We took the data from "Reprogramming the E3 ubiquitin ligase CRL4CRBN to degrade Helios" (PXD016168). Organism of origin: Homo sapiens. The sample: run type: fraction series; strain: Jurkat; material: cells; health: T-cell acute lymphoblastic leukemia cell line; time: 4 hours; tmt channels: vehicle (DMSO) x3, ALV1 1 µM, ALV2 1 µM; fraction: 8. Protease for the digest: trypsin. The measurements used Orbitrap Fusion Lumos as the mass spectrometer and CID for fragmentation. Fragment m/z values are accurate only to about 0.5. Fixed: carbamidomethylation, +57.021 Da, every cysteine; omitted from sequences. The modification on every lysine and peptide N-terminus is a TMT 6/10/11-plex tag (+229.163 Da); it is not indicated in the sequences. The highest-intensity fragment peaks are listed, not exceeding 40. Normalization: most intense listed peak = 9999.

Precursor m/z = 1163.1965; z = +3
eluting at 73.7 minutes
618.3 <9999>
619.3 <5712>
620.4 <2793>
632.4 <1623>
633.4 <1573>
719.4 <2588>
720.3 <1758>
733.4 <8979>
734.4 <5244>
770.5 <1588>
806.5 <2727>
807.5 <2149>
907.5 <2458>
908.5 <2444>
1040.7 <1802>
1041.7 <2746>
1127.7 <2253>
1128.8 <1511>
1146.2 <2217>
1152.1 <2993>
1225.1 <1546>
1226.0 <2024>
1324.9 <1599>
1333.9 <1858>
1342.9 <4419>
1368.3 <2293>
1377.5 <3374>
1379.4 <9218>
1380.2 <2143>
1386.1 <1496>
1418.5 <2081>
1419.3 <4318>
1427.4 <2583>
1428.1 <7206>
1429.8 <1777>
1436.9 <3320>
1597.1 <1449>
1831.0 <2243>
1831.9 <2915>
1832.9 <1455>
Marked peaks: 618.3 [y(5)], 632.4 [b(4)], 719.4 [y(6)], 733.4 [b(5)], 734.4 [b(5) 13C], 806.5 [y(7)], 907.5 [y(8)], 1040.7 [b(8)], 1127.7 [b(9)], 1128.8 [b(9) 13C], 1428.1 [y(28)++]
Proposed peptide: SVSETPPLSGNDTDSLSCDSGSSATSTPCVSR
Match probability: 90%
Alternative assignments: none
Mods: only the fixed ones
Elemental formula: C135[13C]4H228N39[15N]O60S2
Monoisotopic mass: 3486.5565 Da
Precursor mass error: +3.2 ppm
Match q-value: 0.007
Protein match: CDK5 regulatory subunit-associated protein 2 (CDK5RAP2, Q96SN8)
Residues: 1680-1711
Protein's organism: Homo sapiens
Neutral mass: 3486.568 Da
Residues whose order the peaks leave open: S1-E4, P6-L8, G10-A24, P28-R32